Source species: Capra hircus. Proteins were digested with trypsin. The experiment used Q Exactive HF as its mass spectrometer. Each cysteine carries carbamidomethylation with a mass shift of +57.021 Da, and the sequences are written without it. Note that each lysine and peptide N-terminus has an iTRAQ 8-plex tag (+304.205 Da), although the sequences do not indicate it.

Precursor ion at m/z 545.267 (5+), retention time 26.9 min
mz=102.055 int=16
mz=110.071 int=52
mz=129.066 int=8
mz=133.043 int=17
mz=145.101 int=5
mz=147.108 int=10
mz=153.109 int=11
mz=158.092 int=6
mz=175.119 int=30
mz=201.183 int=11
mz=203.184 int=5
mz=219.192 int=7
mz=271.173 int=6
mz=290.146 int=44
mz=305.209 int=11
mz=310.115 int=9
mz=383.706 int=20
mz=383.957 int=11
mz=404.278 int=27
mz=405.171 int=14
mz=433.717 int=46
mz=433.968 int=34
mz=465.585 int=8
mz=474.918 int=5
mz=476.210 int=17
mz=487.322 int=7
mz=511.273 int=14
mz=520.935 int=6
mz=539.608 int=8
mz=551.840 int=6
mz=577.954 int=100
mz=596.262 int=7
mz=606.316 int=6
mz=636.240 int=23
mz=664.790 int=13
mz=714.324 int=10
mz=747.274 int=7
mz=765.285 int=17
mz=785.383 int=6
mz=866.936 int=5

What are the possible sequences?
VHKECCHGDLLECADDR
Est. probability: 99%

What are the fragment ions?
- 577.954: b9 3+
- 110.071: imm H
- 290.146: y2
- 175.119: y1
- 404.278: b1
- 636.240: y5
- 476.210: y4
- 765.285: y6
- 133.043: imm C(cam)
- 102.055: imm E
- 405.171: y3
- 305.209: intact tag
- 310.115: y5-NH3 2+
- 539.608: b8 3+
- 747.274: y6-H2O
- 487.322: b3 2+
- 551.840: b4 2+
- 158.092: y1-NH3
- 271.173: b2 2+
- 474.918: b6 3+

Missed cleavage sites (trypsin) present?
Yes; the enzyme missed 1, after K3.